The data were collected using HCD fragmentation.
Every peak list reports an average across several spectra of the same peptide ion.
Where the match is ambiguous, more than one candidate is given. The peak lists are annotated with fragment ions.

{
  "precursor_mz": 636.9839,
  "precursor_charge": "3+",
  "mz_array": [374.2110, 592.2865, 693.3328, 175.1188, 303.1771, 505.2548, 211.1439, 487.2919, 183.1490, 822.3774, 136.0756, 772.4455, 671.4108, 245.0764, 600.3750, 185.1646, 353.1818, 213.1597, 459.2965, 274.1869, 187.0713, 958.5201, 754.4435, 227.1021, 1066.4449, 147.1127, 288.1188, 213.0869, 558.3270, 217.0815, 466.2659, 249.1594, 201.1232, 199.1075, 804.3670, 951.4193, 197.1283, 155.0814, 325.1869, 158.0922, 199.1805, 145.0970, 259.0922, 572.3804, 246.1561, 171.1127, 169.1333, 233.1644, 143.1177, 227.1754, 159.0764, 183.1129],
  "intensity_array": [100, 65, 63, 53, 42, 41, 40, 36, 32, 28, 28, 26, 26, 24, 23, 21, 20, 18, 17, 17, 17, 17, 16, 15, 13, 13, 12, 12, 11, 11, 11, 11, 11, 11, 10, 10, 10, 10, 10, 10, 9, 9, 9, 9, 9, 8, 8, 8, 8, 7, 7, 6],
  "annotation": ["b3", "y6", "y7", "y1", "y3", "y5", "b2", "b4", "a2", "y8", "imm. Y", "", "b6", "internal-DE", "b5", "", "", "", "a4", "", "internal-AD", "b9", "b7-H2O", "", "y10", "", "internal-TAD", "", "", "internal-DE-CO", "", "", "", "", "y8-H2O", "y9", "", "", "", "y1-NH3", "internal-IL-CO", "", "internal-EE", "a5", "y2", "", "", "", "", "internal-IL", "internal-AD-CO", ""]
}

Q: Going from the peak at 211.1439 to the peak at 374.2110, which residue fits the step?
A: The gap amounts to 163.0671; the matching residue is tyrosine (Y) at residue mass 163.0633.

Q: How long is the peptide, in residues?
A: 18 residues.

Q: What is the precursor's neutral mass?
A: 1907.930 Da [(m/z − 1.00728) × 3].

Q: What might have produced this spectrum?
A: PLYILATADEETSMAGAR
Conf.: 99%

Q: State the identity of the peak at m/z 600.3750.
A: The ion b5 gives the peak at m/z 600.3750; it corresponds to the first 5 residues (PLYIL), charge 1+.